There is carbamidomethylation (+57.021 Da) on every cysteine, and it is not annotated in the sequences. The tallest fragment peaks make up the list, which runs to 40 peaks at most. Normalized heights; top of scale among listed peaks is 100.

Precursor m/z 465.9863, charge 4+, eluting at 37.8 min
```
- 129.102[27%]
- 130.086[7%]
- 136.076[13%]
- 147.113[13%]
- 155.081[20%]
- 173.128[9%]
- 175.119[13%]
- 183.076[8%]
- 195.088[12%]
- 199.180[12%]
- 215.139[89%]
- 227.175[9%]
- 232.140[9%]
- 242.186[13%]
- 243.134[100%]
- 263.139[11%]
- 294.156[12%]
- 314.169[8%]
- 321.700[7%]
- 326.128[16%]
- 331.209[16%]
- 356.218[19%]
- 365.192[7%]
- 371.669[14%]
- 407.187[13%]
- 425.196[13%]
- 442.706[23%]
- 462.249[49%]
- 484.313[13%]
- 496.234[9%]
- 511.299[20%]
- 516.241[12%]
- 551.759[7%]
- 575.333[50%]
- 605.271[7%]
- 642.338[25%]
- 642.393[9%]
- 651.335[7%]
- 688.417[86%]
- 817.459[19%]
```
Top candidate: QAEFFHAAFAVMGHVAK
Probability correct: 60%
Alternative assignments: n/a
Neutral mass: 1859.916 Da
Fragment annotation: y1-H2O at 129.102 | y1-NH3 at 130.086 | y1 at 147.113 | b2-NH3 at 183.076 | b6-H2O++ at 371.669 | b7-H2O++ at 407.187 | b8-H2O++ at 442.706 | y5 at 511.299 | b9-H2O++ at 516.241 | b10-H2O++ at 551.759 | b5-H2O at 605.271 | y6 at 642.338
Apparently also in the isolation window: LELLMVGR (2+), giving y1 at 175.119 | y2 at 232.140 | b2 at 243.134 | y3 at 331.209 | b3 at 356.218 | y4 at 462.249 | y5 at 575.333 | y6 at 688.417 | y7 at 817.459

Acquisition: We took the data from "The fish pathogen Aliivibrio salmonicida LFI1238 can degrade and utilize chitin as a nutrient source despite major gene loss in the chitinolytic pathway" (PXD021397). The origin of the sample is Aliivibrio salmonicida LFI1238. Digestion of the proteins employed trypsin. Data were collected with HCD fragmentation on Q Exactive.